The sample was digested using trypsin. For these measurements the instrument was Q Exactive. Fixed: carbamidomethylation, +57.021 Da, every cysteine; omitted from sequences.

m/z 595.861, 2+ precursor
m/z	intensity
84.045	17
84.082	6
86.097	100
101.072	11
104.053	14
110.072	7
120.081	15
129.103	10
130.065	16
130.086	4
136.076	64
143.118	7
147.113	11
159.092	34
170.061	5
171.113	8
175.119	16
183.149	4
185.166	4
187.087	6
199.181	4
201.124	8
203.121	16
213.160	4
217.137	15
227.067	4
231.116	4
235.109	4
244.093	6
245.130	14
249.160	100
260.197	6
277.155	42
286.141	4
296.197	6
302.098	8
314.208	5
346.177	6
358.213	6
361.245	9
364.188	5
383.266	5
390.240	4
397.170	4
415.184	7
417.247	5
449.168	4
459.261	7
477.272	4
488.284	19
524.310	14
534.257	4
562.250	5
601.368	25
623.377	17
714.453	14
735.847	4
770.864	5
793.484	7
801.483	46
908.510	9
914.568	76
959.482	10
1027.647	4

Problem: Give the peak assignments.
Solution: 84.045 imm. E-18; 86.097 imm. L/I; 136.076 imm. Y; 175.119 y1; 201.124 int. LS; 249.160 a2; 277.155 b2; 296.197 int. ILS-18; 314.208 int. ILS; 390.240 b3; 417.247 y3; 459.261 b4-18; 477.272 b4; 488.284 y4; 601.368 y5; 714.453 y6; 801.483 y7; 914.568 y8; 1027.647 y9

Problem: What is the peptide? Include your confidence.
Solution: YILSLIALER, firm

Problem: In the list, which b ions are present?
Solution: b2, b3 and b4.